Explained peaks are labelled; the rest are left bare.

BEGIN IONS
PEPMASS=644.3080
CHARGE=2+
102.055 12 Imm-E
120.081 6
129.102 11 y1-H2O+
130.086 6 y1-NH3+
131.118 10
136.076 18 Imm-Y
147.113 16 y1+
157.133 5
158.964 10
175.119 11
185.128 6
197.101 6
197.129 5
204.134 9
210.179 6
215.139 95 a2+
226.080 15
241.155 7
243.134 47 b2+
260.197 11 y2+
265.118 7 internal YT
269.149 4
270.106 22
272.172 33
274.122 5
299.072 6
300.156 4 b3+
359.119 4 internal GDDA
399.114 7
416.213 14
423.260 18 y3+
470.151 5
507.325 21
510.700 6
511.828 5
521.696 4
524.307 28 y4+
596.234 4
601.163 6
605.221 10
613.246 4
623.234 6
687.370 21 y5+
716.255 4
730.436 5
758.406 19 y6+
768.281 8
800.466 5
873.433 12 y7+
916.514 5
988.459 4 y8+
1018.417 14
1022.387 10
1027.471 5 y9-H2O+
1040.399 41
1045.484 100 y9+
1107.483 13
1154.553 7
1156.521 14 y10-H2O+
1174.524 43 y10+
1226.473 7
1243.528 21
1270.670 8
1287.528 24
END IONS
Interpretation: IEGDDAYTYLK [99%]
Mods: none | Molecular formula: C58H86N12O21 | Theoretical neutral mass: 1286.6030 Da | Cleavages seen: 10 of 10 | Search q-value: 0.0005 | Taxon: Candidatus Nitrosocaldus | Neutral mass: 1286.601 Da

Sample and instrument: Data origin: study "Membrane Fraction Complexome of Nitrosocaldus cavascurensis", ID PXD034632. Sample: Candidatus Nitrosocaldus cavascurensis. Protein cleavage by trypsin. Instrument of acquisition: Q Exactive HF. Note that fragments of known charge are reported as if singly charged.